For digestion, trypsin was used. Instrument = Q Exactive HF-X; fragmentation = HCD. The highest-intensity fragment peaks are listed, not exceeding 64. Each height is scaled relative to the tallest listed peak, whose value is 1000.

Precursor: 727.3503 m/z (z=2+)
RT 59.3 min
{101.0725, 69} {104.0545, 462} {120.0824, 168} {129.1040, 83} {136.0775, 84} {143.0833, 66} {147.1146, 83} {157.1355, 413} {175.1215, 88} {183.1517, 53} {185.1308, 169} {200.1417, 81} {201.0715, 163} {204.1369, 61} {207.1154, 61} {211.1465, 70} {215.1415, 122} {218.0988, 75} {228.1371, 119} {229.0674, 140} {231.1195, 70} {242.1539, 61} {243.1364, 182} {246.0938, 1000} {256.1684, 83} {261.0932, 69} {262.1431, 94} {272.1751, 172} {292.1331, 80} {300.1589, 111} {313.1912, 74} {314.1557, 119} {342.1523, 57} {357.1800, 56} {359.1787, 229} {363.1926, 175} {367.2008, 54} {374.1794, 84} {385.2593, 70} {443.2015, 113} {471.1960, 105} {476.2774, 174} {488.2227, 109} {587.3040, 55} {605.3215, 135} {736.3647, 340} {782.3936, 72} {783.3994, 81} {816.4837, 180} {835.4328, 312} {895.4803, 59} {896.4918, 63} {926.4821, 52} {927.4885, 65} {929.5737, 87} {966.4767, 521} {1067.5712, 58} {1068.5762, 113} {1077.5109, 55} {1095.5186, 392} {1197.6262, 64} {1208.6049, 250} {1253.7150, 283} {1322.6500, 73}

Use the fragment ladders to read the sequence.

Taking the precursor at m/z 727.3503 with its charge of 2+, we get a neutral mass of 1452.686 Da.

y series, reading in from the C-terminus, initial value water plus a proton (19.018):
y1 147.1146: +128.0968 = K
y2 262.1431: +115.0285 = D
y3 363.1926: +101.0495 = T
y4 476.2774: +113.0848 = L/I
y5 605.3215: +129.0441 = E
y6 736.3647: +131.0432 = M
y7 835.4328: +99.0681 = V
y8 966.4767: +131.0439 = M
y9 1095.5186: +129.0419 = E
y10 1208.6049: +113.0863 = L/I
y11 1322.6500: +114.0451 = N
End of the y ladder to MH+: 131.04 = M

Take a proton (1.007) as the start and read the b series from the N-terminus:
b2 246.0938: +245.0865 = possibly M + N (order not shown)
b3 359.1787: +113.0849 = L/I
b4 488.2227: +129.0440 = E

Assigned peptide MNLEMVMELTDK, theoretical mass 1452.666 Da. The mass differences alone cannot distinguish L from I.

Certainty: 0.99
Peak annotations: 104.05 [M immonium], 129.10 [y1-H2O+], 147.11 [y1+], 200.14 [int. NL-CO], 215.14 [int. LT], 218.10 [a2+], 228.14 [int. NL], 229.07 [b2-NH3+], 231.12 [int. MV], 243.14 [int. LE], 246.09 [b2+], 261.09 [int. EM], 262.14 [y2+], 342.15 [b3-NH3+], 357.18 [int. NLE], 359.18 [b3+], 363.19 [y3+], 374.18 [int. LEM], 471.20 [b4-NH3+], 476.28 [y4+], 488.22 [b4+], 605.32 [y5+], 736.36 [y6+], 835.43 [y7+], 966.48 [y8+], 1077.51 [y9-H2O+], 1095.52 [y9+], 1208.60 [y10+], 1322.65 [y11+]